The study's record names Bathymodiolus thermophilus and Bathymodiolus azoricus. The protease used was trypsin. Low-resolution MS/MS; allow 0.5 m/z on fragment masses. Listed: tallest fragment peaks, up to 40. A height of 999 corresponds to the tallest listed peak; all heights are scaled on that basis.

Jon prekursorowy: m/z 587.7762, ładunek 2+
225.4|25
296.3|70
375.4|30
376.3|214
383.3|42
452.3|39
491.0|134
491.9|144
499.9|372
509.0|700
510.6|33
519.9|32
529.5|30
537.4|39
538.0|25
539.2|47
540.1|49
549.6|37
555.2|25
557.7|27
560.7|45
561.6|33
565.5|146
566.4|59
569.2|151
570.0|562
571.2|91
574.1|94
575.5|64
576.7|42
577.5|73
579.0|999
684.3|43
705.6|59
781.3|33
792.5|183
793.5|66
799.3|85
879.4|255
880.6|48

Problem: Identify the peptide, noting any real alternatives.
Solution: TGHSSLTDGSGR
Estimated probability: 99%
Also possible: -

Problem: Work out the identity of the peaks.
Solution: precursor-H2O++ at 579.0; y10++ at 509.0; y10-H2O++ at 499.9; y9 at 879.4; y4 at 376.3; y8 at 792.5; b6-H2O at 565.5; b11-H2O++ at 491.9; y5 at 491.0; b8 at 799.3; b3 at 296.3; y8 iso1 at 793.5; b6-H2O iso1 at 566.4; y9 iso1 at 880.6; b7 at 684.3; b4 at 383.3; y11++ at 537.4; b5-H2O at 452.3; b8-H2O at 781.3

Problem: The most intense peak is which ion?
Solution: Peak at m/z 579.0, assigned precursor-H2O++: the whole peptide after loss of water.